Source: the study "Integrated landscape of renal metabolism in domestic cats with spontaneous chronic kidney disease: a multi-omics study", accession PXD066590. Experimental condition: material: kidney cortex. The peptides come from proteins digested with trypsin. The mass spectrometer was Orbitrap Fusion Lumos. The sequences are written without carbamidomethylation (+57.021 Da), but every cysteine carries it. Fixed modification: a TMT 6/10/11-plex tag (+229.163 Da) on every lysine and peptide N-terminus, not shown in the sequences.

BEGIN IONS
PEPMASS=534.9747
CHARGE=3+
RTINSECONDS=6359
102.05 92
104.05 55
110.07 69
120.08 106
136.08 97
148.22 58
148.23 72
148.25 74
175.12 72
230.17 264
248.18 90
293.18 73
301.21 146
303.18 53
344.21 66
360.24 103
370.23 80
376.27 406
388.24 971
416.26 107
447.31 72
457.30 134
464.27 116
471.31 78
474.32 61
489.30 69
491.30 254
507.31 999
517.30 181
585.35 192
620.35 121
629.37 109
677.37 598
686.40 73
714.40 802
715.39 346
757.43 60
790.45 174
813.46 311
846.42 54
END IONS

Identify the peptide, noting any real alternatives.
NLQEVLGEDK (prob. 99%)

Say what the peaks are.
376.27,y1
491.30,y2
620.35,y3
677.37,y4
790.45,y5
344.21,b1
457.30,b2
585.35,b3
714.40,b4
813.46,b5
686.40,a4
102.05,imm. E
230.17,whole tag